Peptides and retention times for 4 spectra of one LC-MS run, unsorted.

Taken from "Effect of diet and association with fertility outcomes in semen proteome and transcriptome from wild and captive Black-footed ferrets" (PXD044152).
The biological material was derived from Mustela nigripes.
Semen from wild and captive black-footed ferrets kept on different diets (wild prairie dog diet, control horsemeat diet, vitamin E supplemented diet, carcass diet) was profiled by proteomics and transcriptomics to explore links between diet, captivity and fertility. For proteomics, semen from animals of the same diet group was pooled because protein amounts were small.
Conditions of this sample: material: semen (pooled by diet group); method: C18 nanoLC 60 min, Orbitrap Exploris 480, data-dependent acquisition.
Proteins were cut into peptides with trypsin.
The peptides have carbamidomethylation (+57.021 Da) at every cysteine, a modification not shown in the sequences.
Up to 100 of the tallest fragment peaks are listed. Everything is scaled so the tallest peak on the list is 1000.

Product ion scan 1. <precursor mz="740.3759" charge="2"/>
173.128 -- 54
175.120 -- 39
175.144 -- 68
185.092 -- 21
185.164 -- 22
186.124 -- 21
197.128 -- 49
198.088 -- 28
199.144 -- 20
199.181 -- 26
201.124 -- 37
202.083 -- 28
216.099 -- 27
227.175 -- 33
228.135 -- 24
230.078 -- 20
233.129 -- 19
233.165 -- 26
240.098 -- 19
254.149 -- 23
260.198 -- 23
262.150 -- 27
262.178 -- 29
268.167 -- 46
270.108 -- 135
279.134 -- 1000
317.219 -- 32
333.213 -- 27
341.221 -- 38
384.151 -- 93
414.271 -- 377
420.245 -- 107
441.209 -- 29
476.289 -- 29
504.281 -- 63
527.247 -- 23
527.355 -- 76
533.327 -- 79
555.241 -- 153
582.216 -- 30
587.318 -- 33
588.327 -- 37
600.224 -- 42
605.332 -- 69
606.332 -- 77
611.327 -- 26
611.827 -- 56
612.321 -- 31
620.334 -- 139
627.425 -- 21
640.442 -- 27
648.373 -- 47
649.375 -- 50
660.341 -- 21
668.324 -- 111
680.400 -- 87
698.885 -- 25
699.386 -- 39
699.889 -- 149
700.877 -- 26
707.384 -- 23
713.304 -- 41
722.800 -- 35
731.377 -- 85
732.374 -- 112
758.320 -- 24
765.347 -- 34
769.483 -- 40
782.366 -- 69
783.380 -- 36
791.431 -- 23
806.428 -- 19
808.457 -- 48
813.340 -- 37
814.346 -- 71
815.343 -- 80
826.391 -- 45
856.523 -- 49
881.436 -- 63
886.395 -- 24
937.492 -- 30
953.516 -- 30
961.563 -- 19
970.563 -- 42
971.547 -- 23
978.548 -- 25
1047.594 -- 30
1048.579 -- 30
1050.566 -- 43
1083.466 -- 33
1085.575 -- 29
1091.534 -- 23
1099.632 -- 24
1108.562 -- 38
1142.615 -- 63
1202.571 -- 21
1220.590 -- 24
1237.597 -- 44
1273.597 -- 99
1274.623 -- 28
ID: [Gln->pyro-Glu]-QEPGDNSEILPGLK
Estimated confidence: very likely
Explained peaks: 260.198 = y2 +LK | 317.219 = y3 +G | 414.271 = y4 +P | 527.355 = y5 +L | 640.442 = y6 +I | 769.483 = y7 +E | 856.523 = y8 +S | 970.563 = y9 +N | 1085.575 = y10 +D | 1142.615 = y11 +G | 620.334 = y12 2+ +P | 420.245 = y8-NH3 2+ | 611.327 = y12-H2O 2+ | 611.827 = y12-NH3 2+ | 268.167 = LPG internal | 270.108 = PGD internal | 384.151 = PGDN internal | 600.224 = PGDNSE internal
Recorded at 37.2 min

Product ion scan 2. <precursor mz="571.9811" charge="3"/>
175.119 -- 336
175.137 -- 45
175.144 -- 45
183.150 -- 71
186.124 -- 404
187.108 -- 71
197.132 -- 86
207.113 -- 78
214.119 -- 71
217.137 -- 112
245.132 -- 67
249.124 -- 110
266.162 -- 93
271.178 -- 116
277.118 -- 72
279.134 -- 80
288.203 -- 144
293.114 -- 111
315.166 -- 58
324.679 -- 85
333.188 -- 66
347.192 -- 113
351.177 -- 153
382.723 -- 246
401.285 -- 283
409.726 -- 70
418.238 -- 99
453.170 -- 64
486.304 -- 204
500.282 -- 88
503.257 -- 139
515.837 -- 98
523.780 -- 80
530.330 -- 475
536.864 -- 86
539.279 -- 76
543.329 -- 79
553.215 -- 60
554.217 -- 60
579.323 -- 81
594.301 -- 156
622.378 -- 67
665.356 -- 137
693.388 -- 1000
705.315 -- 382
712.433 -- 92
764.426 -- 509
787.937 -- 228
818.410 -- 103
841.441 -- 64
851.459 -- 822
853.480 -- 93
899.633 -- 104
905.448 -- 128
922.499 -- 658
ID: NVHKDVVASAYEIIR
Estimated confidence: near certain
Explained peaks: 175.119 = y1 +R | 288.203 = y2 +I | 401.285 = y3 +I | 530.330 = y4 +E | 693.388 = y5 +Y | 764.426 = y6 +A | 382.723 = y6 2+ | 851.459 = y7 +S | 922.499 = y8 +A | 214.119 = b2 +NV | 351.177 = b3 +H | 594.301 = b5 +KD | 347.192 = b6 2+ +V | 271.178 = y2-NH3 | 186.124 = a2 | 266.162 = HK internal | 293.114 = YE internal
Recorded at 24.3 min

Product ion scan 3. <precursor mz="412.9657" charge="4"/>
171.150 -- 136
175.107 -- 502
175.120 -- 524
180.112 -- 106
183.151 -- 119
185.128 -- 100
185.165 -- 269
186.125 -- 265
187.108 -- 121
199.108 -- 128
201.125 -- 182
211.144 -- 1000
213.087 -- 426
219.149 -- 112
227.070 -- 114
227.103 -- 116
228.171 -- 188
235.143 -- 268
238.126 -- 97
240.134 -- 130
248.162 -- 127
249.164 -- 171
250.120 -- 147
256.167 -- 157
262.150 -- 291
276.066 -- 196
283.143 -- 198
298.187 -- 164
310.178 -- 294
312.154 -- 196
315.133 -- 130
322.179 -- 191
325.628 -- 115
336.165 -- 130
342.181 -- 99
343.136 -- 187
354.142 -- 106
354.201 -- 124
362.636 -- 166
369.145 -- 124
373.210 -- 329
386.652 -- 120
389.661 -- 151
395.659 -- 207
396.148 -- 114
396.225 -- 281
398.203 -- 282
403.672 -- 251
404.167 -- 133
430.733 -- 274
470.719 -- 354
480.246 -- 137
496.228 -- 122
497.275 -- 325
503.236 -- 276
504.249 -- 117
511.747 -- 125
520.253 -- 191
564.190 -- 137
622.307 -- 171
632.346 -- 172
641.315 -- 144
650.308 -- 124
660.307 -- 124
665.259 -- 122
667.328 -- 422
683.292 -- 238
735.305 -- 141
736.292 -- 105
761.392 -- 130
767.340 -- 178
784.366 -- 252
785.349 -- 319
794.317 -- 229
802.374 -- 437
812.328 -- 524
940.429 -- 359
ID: GKPDVLVKEDEEYK
Estimated confidence: near certain
Explained peaks: 310.178 = y2 +YK | 683.292 = y5 +DEE | 812.328 = y6 +E | 940.429 = y7 +K | 470.719 = y7 2+ | 520.253 = y8 2+ +V | 186.125 = b2 +GK | 398.203 = b4 +PD | 497.275 = b5 +V | 794.317 = y6-H2O | 480.246 = b5-NH3 | 240.134 = b5-H2O 2+
Recorded at 11.3 min

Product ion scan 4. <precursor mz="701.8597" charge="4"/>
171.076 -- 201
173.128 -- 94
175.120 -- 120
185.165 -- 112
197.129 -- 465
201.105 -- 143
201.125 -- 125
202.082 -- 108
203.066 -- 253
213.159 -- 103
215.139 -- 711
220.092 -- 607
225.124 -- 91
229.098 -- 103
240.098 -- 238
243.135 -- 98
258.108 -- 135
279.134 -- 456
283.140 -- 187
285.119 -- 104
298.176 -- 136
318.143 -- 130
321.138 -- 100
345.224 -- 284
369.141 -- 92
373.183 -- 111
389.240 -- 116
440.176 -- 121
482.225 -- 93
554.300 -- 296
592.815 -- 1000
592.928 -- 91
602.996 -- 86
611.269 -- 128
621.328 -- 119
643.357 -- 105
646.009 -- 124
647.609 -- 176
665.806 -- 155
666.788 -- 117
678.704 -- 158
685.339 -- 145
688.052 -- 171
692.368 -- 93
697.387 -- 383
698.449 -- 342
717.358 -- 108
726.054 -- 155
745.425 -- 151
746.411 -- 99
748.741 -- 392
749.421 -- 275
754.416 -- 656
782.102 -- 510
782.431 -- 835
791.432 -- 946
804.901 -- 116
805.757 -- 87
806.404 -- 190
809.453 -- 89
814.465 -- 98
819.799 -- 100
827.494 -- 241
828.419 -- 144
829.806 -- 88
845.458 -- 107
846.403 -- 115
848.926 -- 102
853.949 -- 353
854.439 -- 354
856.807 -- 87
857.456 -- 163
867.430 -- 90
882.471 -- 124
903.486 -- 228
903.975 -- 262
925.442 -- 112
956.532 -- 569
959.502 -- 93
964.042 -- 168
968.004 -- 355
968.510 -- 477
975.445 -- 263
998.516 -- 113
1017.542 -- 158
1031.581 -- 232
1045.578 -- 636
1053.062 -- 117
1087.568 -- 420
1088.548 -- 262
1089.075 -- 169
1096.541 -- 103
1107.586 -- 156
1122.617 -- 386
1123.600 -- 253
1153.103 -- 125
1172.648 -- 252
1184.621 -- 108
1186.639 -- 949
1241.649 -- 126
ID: EIEQEAAVEVSQLRDPQHDLDRVK
Estimated confidence: near certain
Explained peaks: 745.425 = y6 | 882.471 = y7 +H | 1107.586 = y9 +PQ | 554.300 = y9 2+ | 746.411 = y12 2+ +LRD | 853.949 = y14 2+ +SQ | 903.486 = y15 2+ +V | 968.004 = y16 2+ +E | 1017.542 = y17 2+ +V | 678.704 = y17 3+ | 1053.062 = y18 2+ +A | 726.054 = y19 3+ +A | 1153.103 = y20 2+ +E | 243.135 = b2 +EI | 959.502 = y16-NH3 2+ | 225.124 = b2-H2O | 482.225 = b4-H2O | 611.269 = b5-H2O | 215.139 = a2 | 968.510 = y16 2+ iso1
Recorded at 31.3 min